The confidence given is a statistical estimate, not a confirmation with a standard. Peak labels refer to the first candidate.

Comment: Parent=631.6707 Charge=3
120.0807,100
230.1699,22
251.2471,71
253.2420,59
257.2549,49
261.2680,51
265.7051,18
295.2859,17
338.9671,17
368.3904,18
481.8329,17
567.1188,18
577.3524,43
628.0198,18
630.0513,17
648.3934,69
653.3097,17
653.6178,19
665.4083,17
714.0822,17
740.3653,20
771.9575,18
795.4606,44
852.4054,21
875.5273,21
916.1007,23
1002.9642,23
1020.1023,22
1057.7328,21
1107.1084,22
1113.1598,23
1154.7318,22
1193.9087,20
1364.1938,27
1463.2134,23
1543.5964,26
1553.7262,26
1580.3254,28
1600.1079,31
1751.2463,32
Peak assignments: 852.4054 is y5+; 740.3653 is y10++; 577.3524 is b3+ +(tmt)-ALY; 648.3934 is b4+ +A; 795.4606 is b5+ +F; 120.0807 is immonium F; 230.1699 is whole tag
Interpretation: (tmt)-ALYAFFVSC(cam)DNK(tmt)
Posterior probability: 90%
Molecular formula: C82[13C]8H135N17[15N]2O23S
Error: -0.3 ppm
Matched intensity: 27%
Bonds covered: 5 of 11
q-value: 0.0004
Source protein: phenylalanine 4-monooxygenase (MGAL_10B064416, A0A8B6DP95)
Location: 73-84
Organism: Mytilus galloprovincialis
Order not fixed by the main ion series: A1-L2, F6-V7, S8-K12

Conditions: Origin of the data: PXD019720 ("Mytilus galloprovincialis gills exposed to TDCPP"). The biological material was derived from Mytilus galloprovincialis. Conditions of this sample: run type: fraction series; material: gills; mixed conditions: control, solvent control (acetone) and TDCPP 10 µg/L at 7 and 28 days; extract: high pH reversed-phase peptide fraction; fraction: fraction 8. The peptides come from proteins digested with trypsin. Tandem mass spectra were obtained on LTQ Orbitrap Elite.